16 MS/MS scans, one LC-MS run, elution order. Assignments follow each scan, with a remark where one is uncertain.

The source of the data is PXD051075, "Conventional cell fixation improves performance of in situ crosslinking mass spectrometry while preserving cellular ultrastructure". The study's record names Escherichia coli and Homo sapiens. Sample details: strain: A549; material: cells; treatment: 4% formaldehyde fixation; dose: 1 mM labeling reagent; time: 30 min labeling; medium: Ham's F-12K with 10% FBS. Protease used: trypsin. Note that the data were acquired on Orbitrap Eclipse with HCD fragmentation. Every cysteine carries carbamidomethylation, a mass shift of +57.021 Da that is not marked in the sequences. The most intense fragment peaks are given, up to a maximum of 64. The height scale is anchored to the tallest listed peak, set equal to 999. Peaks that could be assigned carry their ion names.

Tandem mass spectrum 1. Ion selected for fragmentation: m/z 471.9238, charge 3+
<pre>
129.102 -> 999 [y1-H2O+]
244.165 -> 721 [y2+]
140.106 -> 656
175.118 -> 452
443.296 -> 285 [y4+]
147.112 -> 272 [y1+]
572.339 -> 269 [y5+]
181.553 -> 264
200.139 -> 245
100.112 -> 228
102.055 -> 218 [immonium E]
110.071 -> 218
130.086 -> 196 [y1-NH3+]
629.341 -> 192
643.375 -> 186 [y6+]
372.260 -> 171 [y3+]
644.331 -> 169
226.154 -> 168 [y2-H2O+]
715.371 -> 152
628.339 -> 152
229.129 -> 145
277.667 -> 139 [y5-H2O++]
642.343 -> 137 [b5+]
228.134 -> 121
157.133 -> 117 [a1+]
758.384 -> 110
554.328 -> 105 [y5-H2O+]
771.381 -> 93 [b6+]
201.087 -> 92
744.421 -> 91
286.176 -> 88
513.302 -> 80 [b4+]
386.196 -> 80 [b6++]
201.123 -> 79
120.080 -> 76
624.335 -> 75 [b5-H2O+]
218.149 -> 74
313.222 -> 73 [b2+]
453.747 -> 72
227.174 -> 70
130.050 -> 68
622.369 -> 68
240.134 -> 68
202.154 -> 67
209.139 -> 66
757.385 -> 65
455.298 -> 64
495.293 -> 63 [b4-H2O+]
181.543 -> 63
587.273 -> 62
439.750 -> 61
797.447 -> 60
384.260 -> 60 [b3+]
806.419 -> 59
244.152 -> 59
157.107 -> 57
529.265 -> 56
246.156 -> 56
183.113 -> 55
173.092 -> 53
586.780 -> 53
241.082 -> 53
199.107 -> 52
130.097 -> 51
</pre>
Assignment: K(prop)KAEEEAEAKPK (tentative); KK(prop)AEEEAEAKPK (tentative)

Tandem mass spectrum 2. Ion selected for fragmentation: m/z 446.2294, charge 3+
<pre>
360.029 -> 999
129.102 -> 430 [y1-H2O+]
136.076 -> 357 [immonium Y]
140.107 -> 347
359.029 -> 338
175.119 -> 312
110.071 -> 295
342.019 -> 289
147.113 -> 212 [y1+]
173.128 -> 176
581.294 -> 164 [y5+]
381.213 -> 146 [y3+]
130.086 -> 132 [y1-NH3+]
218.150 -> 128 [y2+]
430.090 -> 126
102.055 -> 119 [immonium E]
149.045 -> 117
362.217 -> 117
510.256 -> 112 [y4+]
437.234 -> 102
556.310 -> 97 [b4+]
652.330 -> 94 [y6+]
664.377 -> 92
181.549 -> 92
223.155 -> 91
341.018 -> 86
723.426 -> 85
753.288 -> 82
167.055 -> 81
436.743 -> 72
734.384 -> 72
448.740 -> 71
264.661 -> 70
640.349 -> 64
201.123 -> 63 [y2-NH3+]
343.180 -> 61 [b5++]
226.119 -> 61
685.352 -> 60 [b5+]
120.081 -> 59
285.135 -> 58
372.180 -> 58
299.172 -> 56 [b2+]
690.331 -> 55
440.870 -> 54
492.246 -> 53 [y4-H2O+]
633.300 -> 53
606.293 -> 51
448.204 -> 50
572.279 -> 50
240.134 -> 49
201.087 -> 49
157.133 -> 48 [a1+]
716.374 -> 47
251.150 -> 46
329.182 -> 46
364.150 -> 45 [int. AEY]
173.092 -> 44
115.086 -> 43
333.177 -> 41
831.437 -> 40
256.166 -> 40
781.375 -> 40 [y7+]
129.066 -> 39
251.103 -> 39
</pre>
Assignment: K(prop)NKEEAAEYAK (tentative); KNK(prop)EEAAEYAK (speculative)

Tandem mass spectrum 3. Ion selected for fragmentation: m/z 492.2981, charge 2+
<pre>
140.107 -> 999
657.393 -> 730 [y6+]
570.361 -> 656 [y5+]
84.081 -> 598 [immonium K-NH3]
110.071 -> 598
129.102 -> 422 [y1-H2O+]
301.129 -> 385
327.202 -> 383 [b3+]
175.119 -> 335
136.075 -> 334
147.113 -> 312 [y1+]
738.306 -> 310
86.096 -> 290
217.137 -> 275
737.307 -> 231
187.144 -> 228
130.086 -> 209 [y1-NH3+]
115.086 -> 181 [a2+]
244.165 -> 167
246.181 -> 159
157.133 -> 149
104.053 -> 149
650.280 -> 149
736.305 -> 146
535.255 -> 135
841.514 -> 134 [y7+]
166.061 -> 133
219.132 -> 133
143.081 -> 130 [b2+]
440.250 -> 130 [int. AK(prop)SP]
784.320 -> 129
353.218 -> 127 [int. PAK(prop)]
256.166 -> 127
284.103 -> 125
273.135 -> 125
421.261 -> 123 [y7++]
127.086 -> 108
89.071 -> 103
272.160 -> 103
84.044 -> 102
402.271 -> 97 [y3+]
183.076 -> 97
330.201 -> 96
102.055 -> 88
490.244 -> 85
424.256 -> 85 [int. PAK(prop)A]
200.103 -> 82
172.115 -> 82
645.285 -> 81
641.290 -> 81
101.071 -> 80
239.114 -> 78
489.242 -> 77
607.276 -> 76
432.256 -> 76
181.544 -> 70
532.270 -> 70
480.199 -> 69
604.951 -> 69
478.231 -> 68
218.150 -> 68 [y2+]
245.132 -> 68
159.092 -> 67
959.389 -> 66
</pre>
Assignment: AAK(prop)SPAK(prop)AK (good)
Mods: propionylation on K3 and propionylation on K7; Matched intensity: 36%; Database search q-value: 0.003

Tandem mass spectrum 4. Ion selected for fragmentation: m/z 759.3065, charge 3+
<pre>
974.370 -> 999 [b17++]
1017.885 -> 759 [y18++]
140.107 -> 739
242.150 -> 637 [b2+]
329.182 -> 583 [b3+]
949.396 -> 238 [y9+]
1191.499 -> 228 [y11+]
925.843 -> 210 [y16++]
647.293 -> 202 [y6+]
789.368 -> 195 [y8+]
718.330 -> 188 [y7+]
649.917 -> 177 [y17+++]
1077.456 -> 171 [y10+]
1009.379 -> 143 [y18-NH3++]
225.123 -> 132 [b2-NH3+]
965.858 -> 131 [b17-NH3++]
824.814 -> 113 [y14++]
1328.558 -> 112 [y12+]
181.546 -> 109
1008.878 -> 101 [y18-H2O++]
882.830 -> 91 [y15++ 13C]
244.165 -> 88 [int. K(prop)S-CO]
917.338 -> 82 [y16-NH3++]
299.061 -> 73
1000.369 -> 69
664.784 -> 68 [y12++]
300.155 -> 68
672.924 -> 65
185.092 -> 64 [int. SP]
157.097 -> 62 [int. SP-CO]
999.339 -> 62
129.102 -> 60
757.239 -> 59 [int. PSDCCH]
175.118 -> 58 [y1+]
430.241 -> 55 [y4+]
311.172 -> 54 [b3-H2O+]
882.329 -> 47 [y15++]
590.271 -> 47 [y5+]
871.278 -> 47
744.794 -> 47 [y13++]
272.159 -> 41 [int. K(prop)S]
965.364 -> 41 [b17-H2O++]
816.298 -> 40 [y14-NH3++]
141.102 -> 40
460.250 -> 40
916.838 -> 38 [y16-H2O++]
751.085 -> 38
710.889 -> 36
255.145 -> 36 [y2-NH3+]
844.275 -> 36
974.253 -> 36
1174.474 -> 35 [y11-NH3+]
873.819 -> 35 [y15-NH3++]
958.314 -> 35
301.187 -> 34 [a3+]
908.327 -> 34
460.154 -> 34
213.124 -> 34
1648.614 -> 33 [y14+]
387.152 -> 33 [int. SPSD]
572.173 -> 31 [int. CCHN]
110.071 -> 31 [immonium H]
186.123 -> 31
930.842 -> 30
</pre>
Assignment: GK(prop)SPSDCCHNQCAAGCTGPR (good)
Mods: propionylation on K2; Matched intensity: 79%; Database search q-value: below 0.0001

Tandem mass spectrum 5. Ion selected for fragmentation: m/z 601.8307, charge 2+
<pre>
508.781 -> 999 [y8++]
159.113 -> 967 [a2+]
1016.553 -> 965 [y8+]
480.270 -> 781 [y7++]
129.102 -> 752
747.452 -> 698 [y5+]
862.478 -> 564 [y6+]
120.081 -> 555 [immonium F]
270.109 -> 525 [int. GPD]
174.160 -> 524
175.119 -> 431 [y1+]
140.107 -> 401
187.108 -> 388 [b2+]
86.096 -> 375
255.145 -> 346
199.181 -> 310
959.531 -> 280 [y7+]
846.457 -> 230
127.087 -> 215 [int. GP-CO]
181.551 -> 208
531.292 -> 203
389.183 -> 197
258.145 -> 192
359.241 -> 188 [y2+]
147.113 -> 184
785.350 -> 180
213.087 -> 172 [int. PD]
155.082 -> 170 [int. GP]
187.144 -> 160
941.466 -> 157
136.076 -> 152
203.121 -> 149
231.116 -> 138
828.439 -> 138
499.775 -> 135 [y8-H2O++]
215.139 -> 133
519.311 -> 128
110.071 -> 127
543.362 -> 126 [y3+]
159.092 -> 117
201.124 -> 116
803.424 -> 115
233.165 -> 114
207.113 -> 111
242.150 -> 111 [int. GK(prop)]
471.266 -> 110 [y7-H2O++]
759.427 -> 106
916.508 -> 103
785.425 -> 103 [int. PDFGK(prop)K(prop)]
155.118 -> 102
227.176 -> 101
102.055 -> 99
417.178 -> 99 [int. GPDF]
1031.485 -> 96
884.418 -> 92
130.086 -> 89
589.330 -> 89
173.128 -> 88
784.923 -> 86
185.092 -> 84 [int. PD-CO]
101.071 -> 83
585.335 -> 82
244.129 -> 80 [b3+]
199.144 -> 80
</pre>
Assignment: SVGPDFGK(prop)K(prop)R (good)
Mods: propionylation on K8 and propionylation on K9; Matched intensity: 55%; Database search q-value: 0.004

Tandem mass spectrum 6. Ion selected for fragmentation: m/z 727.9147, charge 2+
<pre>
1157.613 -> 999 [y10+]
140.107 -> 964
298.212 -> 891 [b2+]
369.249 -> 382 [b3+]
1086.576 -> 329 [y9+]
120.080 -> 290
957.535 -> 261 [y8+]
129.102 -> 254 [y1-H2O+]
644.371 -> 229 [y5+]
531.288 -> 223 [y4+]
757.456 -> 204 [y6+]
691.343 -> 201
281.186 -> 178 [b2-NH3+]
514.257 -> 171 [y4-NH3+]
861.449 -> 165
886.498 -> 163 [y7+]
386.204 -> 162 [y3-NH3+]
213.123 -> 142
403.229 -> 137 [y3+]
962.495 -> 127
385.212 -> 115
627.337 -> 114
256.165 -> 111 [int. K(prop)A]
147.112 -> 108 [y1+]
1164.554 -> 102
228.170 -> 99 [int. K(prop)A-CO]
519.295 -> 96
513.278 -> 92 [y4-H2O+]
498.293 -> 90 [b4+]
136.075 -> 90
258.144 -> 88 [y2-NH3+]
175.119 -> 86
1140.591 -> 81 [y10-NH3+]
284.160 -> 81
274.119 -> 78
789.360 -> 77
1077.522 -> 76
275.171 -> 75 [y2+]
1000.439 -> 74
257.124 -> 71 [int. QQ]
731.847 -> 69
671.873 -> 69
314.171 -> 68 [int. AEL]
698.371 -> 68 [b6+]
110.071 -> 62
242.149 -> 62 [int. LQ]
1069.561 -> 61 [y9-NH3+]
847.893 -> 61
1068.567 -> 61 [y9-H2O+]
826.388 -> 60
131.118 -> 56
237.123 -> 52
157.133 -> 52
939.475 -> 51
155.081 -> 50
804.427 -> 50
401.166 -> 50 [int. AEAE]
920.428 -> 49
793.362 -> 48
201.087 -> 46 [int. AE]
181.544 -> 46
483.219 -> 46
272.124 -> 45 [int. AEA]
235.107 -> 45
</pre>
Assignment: LK(prop)AEAELLQQQK (good)
Mods: propionylation on K2; Matched intensity: 61%; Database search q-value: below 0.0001

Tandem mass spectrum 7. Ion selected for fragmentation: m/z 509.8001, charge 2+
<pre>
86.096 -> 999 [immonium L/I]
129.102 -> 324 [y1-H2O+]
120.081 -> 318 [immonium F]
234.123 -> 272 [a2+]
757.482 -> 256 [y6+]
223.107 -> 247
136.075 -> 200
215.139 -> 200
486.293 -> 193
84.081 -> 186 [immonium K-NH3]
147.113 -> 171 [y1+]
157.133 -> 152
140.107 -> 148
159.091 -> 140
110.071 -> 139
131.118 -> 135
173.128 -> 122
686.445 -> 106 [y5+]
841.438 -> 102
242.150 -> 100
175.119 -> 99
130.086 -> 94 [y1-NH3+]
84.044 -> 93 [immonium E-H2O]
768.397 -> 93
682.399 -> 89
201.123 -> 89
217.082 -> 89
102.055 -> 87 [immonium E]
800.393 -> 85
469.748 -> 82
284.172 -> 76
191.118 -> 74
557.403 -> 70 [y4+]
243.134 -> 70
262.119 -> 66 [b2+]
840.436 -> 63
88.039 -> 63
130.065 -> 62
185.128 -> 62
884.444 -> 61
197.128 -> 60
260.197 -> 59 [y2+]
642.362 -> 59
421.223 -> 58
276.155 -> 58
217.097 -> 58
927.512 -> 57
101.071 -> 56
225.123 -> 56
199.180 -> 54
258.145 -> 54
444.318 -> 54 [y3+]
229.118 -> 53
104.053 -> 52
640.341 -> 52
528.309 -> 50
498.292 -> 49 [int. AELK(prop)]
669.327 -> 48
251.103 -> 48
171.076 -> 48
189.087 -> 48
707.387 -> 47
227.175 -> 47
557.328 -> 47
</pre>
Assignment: NFAELK(prop)IK (fair)

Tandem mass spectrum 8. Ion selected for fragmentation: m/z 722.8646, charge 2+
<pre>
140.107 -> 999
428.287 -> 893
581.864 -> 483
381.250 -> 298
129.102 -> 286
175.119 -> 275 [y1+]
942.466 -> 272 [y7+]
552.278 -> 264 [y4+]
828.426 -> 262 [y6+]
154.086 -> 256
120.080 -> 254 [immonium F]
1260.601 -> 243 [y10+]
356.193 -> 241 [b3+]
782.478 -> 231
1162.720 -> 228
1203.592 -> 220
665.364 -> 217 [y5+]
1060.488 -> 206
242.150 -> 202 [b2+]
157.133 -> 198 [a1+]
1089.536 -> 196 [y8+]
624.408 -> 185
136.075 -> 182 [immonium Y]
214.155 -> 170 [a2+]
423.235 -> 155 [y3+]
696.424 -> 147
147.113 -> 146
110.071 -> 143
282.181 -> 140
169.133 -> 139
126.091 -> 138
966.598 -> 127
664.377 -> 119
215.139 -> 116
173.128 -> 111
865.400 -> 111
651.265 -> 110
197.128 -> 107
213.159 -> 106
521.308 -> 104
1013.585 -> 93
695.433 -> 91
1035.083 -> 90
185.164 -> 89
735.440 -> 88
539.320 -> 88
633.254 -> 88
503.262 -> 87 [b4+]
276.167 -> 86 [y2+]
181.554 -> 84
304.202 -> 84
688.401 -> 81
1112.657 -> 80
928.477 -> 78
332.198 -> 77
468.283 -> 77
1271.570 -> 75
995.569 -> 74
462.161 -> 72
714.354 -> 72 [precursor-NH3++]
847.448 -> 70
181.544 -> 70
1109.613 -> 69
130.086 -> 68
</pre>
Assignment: K(prop)GNFNYIEFTR (good)
Mods: propionylation on K1; Matched intensity: 30%; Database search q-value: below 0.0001

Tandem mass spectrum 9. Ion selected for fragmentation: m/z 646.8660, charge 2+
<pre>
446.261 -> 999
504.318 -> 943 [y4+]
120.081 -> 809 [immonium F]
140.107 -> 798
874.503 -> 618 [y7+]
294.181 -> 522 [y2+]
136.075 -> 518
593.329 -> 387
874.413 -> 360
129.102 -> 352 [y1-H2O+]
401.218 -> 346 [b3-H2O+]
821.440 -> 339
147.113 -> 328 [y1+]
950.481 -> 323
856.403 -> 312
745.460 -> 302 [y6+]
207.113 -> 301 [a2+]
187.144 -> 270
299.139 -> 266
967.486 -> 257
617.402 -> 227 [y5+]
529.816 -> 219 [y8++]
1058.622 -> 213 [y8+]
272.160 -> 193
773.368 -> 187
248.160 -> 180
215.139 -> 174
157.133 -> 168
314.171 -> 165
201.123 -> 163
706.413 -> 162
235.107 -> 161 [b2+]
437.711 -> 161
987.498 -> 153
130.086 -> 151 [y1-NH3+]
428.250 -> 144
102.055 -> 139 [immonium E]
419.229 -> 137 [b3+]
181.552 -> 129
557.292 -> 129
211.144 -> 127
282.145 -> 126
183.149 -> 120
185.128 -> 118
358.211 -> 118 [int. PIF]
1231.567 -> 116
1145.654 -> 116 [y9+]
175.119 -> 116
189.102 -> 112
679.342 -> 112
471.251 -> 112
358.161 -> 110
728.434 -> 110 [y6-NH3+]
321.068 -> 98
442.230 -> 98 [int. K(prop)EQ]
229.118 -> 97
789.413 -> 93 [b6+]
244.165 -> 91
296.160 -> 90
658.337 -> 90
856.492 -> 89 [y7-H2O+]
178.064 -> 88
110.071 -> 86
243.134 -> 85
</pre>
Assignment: FSK(prop)EQLPIFK (good)
Mods: propionylation on K3; Matched intensity: 42%; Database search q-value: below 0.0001

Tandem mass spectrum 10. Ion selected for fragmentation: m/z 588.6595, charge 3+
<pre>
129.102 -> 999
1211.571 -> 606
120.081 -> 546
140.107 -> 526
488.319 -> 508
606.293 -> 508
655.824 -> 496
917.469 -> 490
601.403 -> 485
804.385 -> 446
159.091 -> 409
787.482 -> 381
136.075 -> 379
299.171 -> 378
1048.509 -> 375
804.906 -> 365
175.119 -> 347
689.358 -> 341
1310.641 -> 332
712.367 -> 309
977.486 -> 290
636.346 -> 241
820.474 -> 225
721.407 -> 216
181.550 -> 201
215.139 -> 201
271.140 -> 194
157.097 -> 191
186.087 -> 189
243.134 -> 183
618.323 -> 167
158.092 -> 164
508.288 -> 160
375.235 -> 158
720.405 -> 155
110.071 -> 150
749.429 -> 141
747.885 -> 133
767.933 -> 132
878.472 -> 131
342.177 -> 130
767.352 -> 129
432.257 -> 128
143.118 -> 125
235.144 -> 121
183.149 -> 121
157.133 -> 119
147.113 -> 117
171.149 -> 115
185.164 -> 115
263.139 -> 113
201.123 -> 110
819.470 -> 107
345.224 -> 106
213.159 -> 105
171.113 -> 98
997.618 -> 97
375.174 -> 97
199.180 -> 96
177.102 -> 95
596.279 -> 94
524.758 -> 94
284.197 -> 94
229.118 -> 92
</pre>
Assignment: none found

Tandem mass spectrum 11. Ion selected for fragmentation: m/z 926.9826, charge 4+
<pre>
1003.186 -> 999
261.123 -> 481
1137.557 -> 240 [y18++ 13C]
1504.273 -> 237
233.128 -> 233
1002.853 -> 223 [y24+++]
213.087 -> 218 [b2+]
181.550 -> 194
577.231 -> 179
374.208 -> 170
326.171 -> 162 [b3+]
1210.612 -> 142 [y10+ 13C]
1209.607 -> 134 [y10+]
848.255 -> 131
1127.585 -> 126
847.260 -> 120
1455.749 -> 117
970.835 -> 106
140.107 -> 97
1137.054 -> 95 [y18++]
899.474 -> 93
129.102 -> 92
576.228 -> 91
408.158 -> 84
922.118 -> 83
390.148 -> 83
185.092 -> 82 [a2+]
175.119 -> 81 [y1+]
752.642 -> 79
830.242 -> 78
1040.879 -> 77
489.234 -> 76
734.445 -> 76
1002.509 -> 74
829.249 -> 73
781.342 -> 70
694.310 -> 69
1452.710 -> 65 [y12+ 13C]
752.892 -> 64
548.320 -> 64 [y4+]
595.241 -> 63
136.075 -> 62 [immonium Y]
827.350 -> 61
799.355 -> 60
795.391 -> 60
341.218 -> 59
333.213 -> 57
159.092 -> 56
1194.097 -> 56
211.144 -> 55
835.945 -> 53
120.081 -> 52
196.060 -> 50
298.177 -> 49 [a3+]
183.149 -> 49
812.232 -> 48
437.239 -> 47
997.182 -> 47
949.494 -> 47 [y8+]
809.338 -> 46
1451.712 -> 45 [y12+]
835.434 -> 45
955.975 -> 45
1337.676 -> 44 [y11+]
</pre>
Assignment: DPIPYLPPLEK(prop)LPHEK(prop)HHNQPYCGIAPYIR (speculative)

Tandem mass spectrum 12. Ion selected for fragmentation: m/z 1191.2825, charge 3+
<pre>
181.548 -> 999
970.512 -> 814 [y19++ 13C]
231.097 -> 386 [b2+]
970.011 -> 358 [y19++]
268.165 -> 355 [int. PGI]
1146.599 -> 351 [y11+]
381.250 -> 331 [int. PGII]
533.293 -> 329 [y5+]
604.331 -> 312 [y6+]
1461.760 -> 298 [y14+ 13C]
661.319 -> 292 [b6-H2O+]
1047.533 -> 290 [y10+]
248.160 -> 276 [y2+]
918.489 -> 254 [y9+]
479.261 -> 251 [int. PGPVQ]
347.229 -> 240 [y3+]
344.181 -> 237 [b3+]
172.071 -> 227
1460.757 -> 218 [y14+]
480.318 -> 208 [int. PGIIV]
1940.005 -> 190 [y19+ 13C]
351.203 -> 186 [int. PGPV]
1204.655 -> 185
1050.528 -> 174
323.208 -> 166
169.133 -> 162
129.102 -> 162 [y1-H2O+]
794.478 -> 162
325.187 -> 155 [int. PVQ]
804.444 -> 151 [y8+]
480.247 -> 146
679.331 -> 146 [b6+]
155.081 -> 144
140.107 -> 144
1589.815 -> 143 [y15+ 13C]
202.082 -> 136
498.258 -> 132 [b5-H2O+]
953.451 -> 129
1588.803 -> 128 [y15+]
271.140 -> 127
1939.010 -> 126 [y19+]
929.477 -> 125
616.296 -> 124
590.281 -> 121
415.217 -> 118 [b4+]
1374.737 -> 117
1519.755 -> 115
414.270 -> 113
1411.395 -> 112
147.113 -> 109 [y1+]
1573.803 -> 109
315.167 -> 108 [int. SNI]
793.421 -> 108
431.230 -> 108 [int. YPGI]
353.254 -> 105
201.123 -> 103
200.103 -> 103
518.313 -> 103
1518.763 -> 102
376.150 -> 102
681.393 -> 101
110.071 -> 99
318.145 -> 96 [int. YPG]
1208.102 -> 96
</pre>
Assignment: TELATYPGIIVSNICPGPVQSNIVENSLAGEVTK at M+1 (good)
Mods: only the fixed ones; Matched intensity: 62%

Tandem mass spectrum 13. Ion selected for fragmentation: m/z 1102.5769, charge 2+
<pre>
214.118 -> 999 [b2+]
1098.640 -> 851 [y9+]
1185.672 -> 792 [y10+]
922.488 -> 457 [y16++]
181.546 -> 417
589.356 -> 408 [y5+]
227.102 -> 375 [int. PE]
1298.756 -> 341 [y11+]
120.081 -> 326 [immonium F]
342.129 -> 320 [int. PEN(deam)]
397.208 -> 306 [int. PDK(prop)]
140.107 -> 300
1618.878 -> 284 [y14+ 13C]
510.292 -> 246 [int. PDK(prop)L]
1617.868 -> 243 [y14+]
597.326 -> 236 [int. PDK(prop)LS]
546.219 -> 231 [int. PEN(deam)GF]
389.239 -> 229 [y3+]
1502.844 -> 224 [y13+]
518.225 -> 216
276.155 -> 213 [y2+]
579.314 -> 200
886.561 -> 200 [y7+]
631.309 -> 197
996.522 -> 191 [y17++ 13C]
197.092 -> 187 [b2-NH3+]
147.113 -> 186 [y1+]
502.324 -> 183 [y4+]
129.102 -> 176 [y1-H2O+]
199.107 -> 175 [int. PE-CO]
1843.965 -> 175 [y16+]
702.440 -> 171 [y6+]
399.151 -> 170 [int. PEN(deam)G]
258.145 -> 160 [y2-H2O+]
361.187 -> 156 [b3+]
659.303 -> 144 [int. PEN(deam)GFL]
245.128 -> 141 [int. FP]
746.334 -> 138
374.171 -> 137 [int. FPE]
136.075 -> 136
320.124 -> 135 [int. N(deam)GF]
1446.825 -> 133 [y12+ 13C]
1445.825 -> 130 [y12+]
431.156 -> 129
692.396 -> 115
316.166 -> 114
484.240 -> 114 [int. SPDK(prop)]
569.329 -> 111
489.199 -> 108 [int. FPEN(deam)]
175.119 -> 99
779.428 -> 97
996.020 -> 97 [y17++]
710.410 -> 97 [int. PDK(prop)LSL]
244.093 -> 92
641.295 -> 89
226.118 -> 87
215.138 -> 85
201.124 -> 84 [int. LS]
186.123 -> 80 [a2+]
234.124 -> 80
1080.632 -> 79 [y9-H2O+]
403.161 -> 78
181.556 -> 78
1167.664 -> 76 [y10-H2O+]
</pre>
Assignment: VNFPEN(deam)GFLSPDK(prop)LSLLEK (good)
Mods: deamidation on N6 and propionylation on K13; Matched intensity: 79%

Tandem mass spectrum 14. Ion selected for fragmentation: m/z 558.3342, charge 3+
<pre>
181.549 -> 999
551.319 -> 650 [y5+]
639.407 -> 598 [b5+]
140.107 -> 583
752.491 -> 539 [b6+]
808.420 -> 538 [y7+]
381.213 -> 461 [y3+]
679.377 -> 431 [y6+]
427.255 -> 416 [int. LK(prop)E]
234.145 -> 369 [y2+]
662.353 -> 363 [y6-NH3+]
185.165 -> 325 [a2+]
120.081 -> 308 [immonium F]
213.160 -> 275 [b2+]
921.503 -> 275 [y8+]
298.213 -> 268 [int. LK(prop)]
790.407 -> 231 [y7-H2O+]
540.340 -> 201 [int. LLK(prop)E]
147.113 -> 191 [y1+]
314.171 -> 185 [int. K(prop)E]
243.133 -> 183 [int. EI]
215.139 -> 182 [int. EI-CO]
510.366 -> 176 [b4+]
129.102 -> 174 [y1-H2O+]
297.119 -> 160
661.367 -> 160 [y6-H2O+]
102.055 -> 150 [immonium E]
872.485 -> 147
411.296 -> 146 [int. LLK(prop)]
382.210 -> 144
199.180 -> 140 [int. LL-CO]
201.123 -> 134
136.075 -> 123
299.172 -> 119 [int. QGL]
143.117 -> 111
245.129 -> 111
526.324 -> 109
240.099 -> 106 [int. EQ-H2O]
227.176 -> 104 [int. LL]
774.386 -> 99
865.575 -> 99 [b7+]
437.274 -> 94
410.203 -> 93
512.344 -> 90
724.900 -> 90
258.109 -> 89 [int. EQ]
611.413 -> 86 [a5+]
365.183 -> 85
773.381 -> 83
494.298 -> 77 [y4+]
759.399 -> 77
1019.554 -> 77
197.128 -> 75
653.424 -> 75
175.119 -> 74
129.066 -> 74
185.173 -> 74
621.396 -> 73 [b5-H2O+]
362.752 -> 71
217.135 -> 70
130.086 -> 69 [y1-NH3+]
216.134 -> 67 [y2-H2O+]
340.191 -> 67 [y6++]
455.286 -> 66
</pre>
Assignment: VLLK(prop)EILEQGLFSK (good)
Mods: propionylation on K4; Matched intensity: 69%; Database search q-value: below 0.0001

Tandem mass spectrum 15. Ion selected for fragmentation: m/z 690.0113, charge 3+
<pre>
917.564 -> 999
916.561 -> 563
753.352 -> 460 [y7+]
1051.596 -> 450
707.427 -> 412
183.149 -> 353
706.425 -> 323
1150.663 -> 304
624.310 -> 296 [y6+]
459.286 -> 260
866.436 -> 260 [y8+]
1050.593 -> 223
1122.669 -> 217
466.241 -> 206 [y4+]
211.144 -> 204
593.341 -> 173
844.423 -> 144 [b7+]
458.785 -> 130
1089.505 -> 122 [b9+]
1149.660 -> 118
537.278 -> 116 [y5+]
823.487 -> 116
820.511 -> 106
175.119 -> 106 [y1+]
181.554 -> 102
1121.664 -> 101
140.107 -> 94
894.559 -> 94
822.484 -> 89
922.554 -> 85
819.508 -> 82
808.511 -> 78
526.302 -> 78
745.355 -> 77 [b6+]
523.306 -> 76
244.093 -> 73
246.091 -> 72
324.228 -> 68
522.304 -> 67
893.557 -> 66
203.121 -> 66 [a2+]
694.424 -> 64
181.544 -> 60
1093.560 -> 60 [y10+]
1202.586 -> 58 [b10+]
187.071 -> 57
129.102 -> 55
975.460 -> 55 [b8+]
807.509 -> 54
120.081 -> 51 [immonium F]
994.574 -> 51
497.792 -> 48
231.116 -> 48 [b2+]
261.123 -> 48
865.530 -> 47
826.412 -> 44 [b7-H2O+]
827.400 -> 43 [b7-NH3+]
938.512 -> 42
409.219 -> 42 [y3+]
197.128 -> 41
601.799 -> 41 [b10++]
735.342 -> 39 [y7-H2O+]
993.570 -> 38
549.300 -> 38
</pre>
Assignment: MVTK(prop)NDVMNLLESAGFSR (tentative)

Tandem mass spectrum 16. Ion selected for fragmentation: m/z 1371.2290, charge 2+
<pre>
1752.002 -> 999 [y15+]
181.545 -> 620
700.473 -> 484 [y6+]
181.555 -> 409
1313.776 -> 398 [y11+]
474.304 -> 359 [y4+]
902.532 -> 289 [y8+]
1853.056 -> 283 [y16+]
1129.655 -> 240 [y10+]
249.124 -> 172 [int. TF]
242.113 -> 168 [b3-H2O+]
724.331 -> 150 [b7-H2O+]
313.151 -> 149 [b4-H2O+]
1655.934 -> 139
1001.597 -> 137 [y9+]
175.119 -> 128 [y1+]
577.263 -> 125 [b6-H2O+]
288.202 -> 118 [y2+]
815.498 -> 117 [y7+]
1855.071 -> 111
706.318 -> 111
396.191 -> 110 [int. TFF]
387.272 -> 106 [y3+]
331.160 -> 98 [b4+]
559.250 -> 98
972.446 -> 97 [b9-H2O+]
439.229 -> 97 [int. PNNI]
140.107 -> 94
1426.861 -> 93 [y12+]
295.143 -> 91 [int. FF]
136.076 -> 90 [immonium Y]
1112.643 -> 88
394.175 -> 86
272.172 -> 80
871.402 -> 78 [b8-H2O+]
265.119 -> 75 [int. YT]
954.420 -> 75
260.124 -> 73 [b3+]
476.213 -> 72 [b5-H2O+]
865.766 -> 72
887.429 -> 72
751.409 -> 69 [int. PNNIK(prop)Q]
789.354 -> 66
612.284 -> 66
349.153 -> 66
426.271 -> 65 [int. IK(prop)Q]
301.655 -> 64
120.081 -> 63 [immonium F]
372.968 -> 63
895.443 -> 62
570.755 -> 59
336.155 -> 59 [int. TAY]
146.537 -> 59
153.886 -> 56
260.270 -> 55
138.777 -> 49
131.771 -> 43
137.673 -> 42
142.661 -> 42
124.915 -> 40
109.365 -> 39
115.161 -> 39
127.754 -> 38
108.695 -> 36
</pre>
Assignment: TGTAYTFFTPNNIK(prop)QVSDLISVLR (good)
Mods: propionylation on K14; Matched intensity: 65%; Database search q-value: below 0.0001